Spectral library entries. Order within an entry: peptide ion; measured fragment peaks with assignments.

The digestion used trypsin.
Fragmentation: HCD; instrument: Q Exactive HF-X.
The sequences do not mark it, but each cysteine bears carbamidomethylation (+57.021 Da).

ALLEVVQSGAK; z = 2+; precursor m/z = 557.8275
84.045	3	E-18 immonium
84.081	10	K-17 immonium
86.097	100	L/I immonium
101.071	3	Q immonium
102.055	6	E immonium
110.072	5	?
120.081	9	?
129.066	3	int(GA)
129.102	11	y1-18
130.086	5	y1-17
136.076	9	?
143.117	9	?
147.112	10	y1
157.133	67	a2
171.112	9	?
175.119	6	?
183.113	3	?
185.128	57	b2
185.165	3	?
197.129	3	?
199.180	7	int(LL-28)
200.139	6	y2-18
201.088	3	?
201.123	6	y2-17
215.139	17	int(LE-28)
227.175	5	int(LL)
228.134	3	int(VQ)
229.120	4	int(EV)
242.149	11	?
243.133	27	int(LE)
244.165	3	?
253.193	3	?
260.140	4	?
261.155	2	?
275.171	5	y3
298.212	11	b3
299.171	3	?
300.155	3	?
314.171	2	?
315.168	3	int(VQS)
342.201	6	int(LEV)
356.219	2	int(LLE)
362.202	16	y4
399.259	2	a4
427.255	6	b4
433.241	2	?
472.250	3	y5-18
473.237	5	y5-17
490.261	13	y5
548.322	2	?
553.324	2	?
589.329	28	y6
633.356	7	?
655.431	3	?
666.407	4	?
688.398	38	y7
744.386	4	?
761.414	5	?
799.427	5	y8-18
800.419	2	y8-17
817.441	38	y8
829.399	3	?
874.497	3	?
930.522	24	y9
Chance of being right: 0.99

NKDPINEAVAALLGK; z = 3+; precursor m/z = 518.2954
120.080	25	?
129.102	32	y1-18
130.086	8	y1-17
143.118	15	int(AV-28)
147.113	15	y1
159.112	30	y3^2
167.055	15	?
171.112	15	int(AV)
185.127	8	int(AL)
185.165	11	?
187.107	8	y2-17
199.180	18	?
204.134	45	y2
216.097	8	int(NE-28)
226.119	10	b2-17
242.150	13	int(AVA)
243.146	18	b2
244.092	25	int(NE)
256.166	21	int(AAL)
270.661	12	?
281.050	11	?
298.176	16	?
299.061	75	?
304.992	13	?
307.697	23	?
313.185	9	int(AVAA)
315.129	9	int(NEA)
317.217	51	y3
324.655	8	?
326.172	9	int(DPI)
329.145	10	?
340.160	14	b3-18
341.677	11	b6^2
344.974	14	?
355.234	14	int(VAAL)
358.170	24	b3
359.030	8	?
369.212	19	?
397.687	11	b7-17^2
406.201	30	b7^2
411.186	9	?
415.033	19	?
426.272	8	?
430.302	30	y4
455.225	14	b4
468.278	9	?
501.341	31	y5
515.245	16	?
568.312	32	b5
572.377	100	y6
596.304	9	?
614.394	88	?
665.328	9	b6-17
671.445	65	y7
682.343	19	b6
727.486	10	?
742.481	28	y8
809.465	20	?
811.385	10	b7
826.536	10	?
865.412	10	b8-17
871.517	11	y9
882.423	14	b8
985.558	9	y10
Chance of being right: 0.99

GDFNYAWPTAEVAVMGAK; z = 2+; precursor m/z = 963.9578
136.076	15	Y immonium
147.113	11	y1
159.092	13	W immonium
175.119	10	?
185.092	9	?
185.165	9	?
213.160	6	?
224.439	7	?
227.103	7	?
233.130	7	?
242.151	9	?
256.940	8	?
261.552	7	?
262.119	10	int(FN)
278.113	7	int(NY)
299.140	8	?
305.004	17	?
364.871	7	?
406.210	9	y4
479.199	7	?
498.254	9	int(PTAEV)
504.163	7	?
505.280	8	y5
569.287	15	?
576.315	15	y6
597.224	9	b5
651.240	7	b6-17
669.756	7	?
675.387	9	y7
693.781	8	?
790.375	11	?
826.396	7	?
836.367	8	?
837.319	8	b7-17
854.348	8	b7
927.459	7	?
937.442	10	?
976.512	10	y10
1033.521	9	?
1038.490	22	?
1073.564	100	y11
1137.541	10	?
1195.607	11	?
1196.132	10	?
1259.641	35	y12
1279.680	9	?
1330.666	18	y13
1338.615	11	?
1485.762	8	?
Chance of being right: 0.99

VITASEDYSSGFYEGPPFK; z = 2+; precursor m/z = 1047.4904
165.052	9	?
185.165	23	a2
213.159	21	b2
215.710	100	?
242.114	10	?
242.973	9	?
296.197	23	b3-18
305.000	11	?
367.233	19	b4-18
439.378	9	?
488.285	28	y4
545.306	38	y5
837.415	14	y7
1041.506	19	y9
1128.524	22	y10
1215.554	27	y11
1216.533	13	?
1343.493	10	?
1378.613	12	y12
1379.649	19	?
1493.644	30	y13
1710.720	18	?
2077.995	15	?
Chance of being right: 0.99